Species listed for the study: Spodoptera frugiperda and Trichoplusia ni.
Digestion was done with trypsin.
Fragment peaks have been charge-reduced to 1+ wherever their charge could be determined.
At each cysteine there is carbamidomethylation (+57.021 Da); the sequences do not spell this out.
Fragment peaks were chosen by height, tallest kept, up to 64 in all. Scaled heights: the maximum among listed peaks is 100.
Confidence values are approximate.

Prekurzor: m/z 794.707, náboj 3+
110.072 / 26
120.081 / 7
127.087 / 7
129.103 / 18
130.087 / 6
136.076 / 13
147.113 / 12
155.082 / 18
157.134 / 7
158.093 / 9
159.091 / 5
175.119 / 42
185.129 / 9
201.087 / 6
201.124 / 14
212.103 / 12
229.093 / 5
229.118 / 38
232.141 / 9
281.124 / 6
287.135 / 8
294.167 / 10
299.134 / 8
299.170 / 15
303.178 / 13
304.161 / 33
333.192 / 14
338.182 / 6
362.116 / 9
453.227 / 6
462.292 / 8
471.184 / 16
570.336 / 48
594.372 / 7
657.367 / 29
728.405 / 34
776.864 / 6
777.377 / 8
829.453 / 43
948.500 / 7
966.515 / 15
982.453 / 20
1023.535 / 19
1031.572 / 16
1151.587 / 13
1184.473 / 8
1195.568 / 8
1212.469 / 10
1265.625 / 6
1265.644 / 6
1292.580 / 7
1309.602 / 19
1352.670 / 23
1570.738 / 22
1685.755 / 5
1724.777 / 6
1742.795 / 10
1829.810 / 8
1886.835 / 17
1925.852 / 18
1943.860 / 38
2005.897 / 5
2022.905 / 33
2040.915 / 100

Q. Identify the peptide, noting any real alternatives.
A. {"LDLPGGSGDSMSNGAGHTASPGIAGR": "99%"}

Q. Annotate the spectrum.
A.
ion	m/z
imm(H)	110.07
internal PG-CO	127.09
internal PG	155.08
internal IA-CO	157.13
y1-NH3	158.09
y1	175.12
internal IA	185.13
a2	201.12
internal PGG	212.10
b2	229.12
y2	232.14
internal PGGS	299.13
internal GIAG	299.17
y3	303.18
internal PGGSGD	471.18
y6	570.34
y7	657.37
y8	728.41
y17-H2O++	776.86
y9	829.45
y10-H2O	948.50
y10	966.52
y11	1023.54
y13	1151.59
y14	1265.64
y15	1352.67
y17	1570.74
y18	1685.76
y19-H2O	1724.78
y19	1742.80
y20	1829.81
y21	1886.84
y22-H2O	1925.85
y22	1943.86
y23-H2O	2022.91
y23	2040.92

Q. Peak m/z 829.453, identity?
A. m/z 829.453 corresponds to y9, i.e. the last 9 residues (TASPGIAGR), charge 1+.

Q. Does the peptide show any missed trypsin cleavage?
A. No site was missed.

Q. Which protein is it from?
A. LOW QUALITY PROTEIN: transcription initiation factor TFIID subunit 4 (LOC118264772, A0A9R0EH10, Spodoptera frugiperda), residues 833 to 858 (shared; other genes: 1).